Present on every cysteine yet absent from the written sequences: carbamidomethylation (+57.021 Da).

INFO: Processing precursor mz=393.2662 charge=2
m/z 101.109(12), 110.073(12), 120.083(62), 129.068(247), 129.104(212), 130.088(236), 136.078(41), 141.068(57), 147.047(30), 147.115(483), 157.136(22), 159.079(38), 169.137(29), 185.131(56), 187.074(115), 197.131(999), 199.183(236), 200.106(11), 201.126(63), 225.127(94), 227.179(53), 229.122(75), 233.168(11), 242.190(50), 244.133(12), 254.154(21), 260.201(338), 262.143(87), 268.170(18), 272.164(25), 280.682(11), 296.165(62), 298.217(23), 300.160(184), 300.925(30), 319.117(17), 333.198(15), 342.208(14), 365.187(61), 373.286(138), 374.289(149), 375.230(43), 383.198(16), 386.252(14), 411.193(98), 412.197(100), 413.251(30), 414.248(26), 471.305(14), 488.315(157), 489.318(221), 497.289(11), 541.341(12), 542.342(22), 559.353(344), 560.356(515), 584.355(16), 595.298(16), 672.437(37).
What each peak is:
m/z 147.115: y1
m/z 262.143: y2
m/z 375.230: y3
m/z 488.315: y4
m/z 559.353: y5
m/z 672.437: y6
m/z 227.179: b2
m/z 298.217: b3
m/z 129.104: y1-18
m/z 130.088: y1-17
m/z 244.133: y2-18
m/z 541.341: y5-18
m/z 199.183: a2
m/z 342.208: internal LID
m/z 101.109: K immonium
Potential peptides: {"LIALIDK": "99%"}
Mods: none
Formula: C37H68N8O10
Calculated monoisotopic mass: 784.5058 Da
Explained intensity: 32%

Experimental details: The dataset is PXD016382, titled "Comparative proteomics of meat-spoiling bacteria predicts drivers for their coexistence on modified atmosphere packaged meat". Experimental condition: material: bacterial cells; medium: meat simulation medium; time: exponential growth phase. Protein digestion was performed with trypsin. Instrument: Q Exactive HF-X, HCD.